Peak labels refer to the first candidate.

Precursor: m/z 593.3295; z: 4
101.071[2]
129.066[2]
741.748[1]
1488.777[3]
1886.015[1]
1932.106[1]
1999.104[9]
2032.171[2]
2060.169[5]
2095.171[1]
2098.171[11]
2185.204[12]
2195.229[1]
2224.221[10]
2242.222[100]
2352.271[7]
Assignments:
* 1488.78 = y(12)
* 1886.02 = y(15) +RIQ
* 1999.10 = y(16) +L
* 2098.17 = y(17) +V
* 2185.20 = y(18) +S
* 2242.22 = y(19) +G
* 129.07 = b(2) +GA
* 2060.17 = b(19)
* 741.75 = b(20)^3+ +Y
* 2224.22 = y(19)-H2O
* 101.07 = a(2)
* 2032.17 = a(19)
Possible peptides:
1. GAGSVLRIQPLRVQRDEAIYE	90%
Elemental formula: C103H172N32O32
Monoisotopic mass: 2369.2815 Da
Error: +3.1 ppm
Explained intensity: 94%
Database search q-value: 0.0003
Protein: Receptor-type tyrosine-protein phosphatase F (PTPRF, A7MBJ4)
Position in protein: 86-106
Observed mass: 2369.289 Da

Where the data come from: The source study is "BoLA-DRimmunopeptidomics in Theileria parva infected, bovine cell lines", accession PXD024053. Sample species: Bos taurus. Protease: none.